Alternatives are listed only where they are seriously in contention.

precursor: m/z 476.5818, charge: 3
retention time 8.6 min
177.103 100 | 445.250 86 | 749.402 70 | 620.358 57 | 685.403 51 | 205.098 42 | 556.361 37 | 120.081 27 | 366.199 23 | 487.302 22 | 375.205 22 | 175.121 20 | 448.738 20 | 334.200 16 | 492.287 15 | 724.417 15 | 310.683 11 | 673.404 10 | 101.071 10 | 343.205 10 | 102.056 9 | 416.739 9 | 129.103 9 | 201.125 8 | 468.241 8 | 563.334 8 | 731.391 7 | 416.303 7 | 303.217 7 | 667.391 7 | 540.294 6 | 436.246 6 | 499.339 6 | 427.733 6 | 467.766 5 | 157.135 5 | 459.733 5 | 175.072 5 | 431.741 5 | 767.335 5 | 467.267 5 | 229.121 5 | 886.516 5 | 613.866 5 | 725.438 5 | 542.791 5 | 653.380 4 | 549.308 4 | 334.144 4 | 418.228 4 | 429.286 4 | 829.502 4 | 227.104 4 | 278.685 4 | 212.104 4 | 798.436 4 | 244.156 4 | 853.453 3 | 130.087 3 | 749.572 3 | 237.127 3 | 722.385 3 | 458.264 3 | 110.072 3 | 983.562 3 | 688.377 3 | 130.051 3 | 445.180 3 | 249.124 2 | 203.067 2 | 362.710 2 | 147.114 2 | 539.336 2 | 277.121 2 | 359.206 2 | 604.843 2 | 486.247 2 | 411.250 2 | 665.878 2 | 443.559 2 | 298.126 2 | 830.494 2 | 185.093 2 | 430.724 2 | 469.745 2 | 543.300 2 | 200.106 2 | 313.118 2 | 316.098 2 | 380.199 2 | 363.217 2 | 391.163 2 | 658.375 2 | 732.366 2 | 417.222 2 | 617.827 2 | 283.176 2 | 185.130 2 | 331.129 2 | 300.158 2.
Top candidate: DSQNPGGVSVPSRK, probability 90%
Modified residues: none
Formula: C58H98N20O22
Precursor mass error: +5.0 ppm
Backbone bonds with an ion: 9 of 13
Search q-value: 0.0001
Protein match: D-lysine 5,6-aminomutase alpha subunit (DEACI_2074, A0A8S0W384)
Location: 625-638
Fragment assignments: {"101.071": "immonium Q", "129.103": "y(1)-H2O", "130.087": "y(1)-NH3", "147.114": "y(1)", "175.072": "a(2)", "203.067": "b(2)", "244.156": "y(4)++", "303.217": "y(2)", "313.118": "b(3)-H2O", "331.129": "b(3)", "487.302": "y(4)", "492.287": "y(10)++", "540.294": "y(11)-H2O++", "549.308": "y(11)++", "673.404": "y(6)", "829.502": "y(8)", "886.516": "y(9)", "983.562": "y(10)"}

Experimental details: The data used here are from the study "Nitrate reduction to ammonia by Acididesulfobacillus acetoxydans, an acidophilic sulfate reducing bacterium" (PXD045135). Sample origin: Acididesulfobacillus acetoxydans. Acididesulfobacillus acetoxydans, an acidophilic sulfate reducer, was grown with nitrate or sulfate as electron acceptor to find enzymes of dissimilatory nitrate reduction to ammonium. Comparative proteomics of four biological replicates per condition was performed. Experimental condition: strain: DSM 29876; material: cells; medium: anoxic basal medium with glycerol and yeast extract; time: mid-exponential phase; treatment: nitrate as electron acceptor (20 mM nitrate). The proteins were cleaved with trypsin. Instrument: Orbitrap Exploris 480, HCD.